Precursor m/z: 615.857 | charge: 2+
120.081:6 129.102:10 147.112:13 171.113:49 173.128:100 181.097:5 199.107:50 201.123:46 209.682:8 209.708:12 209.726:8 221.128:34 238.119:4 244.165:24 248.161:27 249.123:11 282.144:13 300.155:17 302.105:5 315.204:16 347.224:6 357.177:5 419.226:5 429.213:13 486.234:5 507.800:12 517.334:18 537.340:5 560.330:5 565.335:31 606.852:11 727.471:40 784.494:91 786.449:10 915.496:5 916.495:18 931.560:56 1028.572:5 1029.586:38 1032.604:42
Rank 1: TPTFGPIGLVTK [firm]
Formula: C58H95N13O16
Theoretical neutral mass: 1229.7020 Da
Share of listed intensity explained: 80%
Residues the ladder does not order: P6-I7, G8-L9
Assigned peaks: [(120.08, "imm F"), (129.10, "y1-H2O"), (147.11, "y1"), (171.11, "a2"), (173.13, "int VT-CO"), (181.10, "b2-H2O"), (199.11, "b2"), (201.12, "int VT"), (221.13, "int TF-CO"), (248.16, "y2"), (249.12, "int TF"), (282.14, "b3-H2O"), (300.16, "b3"), (347.22, "y3"), (429.21, "b4-H2O"), (486.23, "b5-H2O"), (507.80, "y10-H2O²⁺"), (517.33, "y5"), (565.34, "y11²⁺"), (606.85, "precursor-H2O²⁺"), (727.47, "y7"), (784.49, "y8"), (931.56, "y9"), (1032.60, "y10")]

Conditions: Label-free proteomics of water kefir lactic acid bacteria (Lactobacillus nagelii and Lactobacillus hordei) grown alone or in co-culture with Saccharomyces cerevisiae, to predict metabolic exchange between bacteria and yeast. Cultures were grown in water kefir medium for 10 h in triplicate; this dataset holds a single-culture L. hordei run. The sample: organism: Liquorilactobacillus hordei; strain: TMW 1.1822; material: whole culture cells; treatment: none (single culture); time: 10 hour; medium: water kefir medium. Enzyme: trypsin. Which instrument and fragmentation? Q Exactive HF and HCD.